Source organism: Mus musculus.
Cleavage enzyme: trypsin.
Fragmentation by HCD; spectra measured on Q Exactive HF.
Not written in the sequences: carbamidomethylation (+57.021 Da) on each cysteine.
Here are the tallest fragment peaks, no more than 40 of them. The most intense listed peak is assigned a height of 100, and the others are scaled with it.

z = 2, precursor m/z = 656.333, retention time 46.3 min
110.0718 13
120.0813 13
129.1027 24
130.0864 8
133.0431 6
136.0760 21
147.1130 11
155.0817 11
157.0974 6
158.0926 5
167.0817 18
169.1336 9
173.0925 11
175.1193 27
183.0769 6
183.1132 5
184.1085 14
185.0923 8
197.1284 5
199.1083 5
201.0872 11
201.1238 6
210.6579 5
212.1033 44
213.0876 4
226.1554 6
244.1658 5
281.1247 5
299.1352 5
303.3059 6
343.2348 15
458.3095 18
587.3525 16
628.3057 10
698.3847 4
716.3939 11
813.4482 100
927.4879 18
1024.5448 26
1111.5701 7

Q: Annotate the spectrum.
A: y1 175.12; y4 458.31; y5 587.35; y6 716.39; y7 813.45; y8 927.49; y9 1024.54; y10 1111.57; b2 201.09; y1-NH3 158.09; y6-H2O 698.38; b2-H2O 183.08; a2 173.09; internal SP-CO 157.10; internal SP-H2O 167.08; internal PN-CO 184.11; internal SP 185.09; internal PN 212.10; internal SPN-H2O 281.12; internal SPN 299.14

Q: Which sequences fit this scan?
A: EASPNPEEGIIR
Conf.: high
Next best: none in contention

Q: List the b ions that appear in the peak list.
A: b2.

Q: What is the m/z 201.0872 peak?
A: Ion: b2. m/z: 201.0872. Corresponds to the first 2 residues (EA), charge 1+.

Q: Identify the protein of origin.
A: Plexin-B2 (Plxnb2, B2RXS4), residues 650 to 661; the same sequence is also encoded elsewhere (other genes: 1).

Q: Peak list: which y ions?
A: y1, y4, y5, y6, y7, y8, y9 and y10.